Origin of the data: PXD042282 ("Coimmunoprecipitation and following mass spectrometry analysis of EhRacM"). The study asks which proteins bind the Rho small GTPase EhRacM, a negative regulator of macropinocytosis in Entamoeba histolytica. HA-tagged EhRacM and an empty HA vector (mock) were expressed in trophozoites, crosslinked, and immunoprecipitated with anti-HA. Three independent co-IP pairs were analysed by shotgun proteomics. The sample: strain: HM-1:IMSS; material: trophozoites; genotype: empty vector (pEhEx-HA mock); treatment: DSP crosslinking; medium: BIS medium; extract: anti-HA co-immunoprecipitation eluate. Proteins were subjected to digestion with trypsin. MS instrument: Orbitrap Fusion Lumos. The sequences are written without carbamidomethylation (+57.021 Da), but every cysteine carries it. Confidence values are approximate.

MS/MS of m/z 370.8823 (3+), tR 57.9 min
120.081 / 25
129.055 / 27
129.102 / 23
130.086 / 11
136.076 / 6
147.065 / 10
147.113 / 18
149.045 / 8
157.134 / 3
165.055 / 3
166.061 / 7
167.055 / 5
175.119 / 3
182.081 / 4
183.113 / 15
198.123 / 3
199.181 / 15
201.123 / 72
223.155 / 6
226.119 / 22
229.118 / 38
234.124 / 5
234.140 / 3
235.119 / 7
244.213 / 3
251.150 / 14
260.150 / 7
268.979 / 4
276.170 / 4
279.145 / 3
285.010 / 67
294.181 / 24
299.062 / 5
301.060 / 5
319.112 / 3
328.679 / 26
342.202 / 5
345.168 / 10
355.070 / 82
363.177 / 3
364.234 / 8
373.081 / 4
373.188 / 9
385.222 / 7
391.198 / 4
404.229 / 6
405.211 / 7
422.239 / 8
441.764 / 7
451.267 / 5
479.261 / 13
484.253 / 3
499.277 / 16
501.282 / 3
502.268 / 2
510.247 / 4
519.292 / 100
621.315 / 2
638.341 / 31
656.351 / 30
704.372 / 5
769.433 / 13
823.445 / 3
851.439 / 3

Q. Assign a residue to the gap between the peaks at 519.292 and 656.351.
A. gap=137.059; residue=histidine (H); residue mass=137.059

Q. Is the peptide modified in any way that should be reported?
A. No modifications to list.

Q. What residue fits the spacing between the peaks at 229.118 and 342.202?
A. Subtraction gives 113.084, which matches the residue mass of leucine or isoleucine (L/I) (113.084).

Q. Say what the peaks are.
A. 120.081 = F immonium; 129.102 = y1-H2O; 130.086 = y1-NH3; 147.113 = y1; 198.123 = int(PQ-CO); 201.123 = a2; 223.155 = int(IH-CO); 226.119 = int(PQ); 229.118 = b2; 235.119 = int(HP); 251.150 = int(IH); 260.150 = y4(2+); 276.170 = y2-H2O; 294.181 = y2; 328.679 = y5(2+); 342.202 = b3; 363.177 = int(HPQ); 364.234 = int(LIH); 373.188 = int(PQF); 385.222 = y6(2+); 404.229 = y3-H2O; 405.211 = y3-NH3; 422.239 = y3; 441.764 = y7(2+); 479.261 = int(DLIH); 499.277 = y8(2+); 501.282 = y4-H2O; 502.268 = y4-NH3; 510.247 = int(HPQF); 519.292 = y4; 656.351 = y5; 769.433 = y6

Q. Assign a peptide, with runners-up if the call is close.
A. LDLIHPQFK
Assignment confidence: 99%